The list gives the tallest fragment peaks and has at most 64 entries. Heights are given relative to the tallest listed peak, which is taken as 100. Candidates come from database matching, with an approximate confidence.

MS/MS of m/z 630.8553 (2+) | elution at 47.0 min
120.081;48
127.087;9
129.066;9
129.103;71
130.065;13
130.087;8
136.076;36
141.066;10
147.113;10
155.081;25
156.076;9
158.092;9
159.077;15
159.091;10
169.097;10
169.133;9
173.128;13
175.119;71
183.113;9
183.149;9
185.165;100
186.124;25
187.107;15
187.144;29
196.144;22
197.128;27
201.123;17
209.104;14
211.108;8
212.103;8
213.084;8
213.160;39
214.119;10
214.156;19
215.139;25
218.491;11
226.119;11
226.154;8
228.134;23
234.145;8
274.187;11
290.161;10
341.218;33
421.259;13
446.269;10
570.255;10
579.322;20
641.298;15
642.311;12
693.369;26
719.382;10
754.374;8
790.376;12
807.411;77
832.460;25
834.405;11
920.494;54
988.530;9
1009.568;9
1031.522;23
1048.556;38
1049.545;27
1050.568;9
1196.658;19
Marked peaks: y1 at 175.119, y2 at 274.187, y3 at 421.259, y5 at 579.322, y6 at 693.369, y7 at 807.411, y8 at 920.494, y9 at 1048.556, b2 at 213.160, b3 at 341.218, y1-NH3 at 158.092, y9-NH3 at 1031.522, a2 at 185.165, int. GT-H2O at 141.066, int. GT at 159.077, int. VQ at 228.134, immonium F at 120.081
Best candidate: LVQINNGTFVR, firm, 99%
PTMs: none; Formula: C56H93N17O16; Calculated mass: 1259.6986 Da; Matched intensity: 46%; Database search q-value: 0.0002; Protein: 60S ribosomal protein L7 (AFUA_4G03880, Q4W9S6); Position in protein: 162-172; Precursor neutral mass: 1259.696 Da; Order taken from the database: L1-V2, G7-T8

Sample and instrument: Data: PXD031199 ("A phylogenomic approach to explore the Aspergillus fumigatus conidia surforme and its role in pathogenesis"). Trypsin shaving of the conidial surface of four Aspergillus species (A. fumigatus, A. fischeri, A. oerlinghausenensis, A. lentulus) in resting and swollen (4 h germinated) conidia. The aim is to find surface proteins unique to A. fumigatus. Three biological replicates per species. Recorded for this sample: material: conidial surface peptides (trypsin shaving); medium: potato dextrose agar. Digestion: trypsin. Spectra were acquired on Q Exactive HF.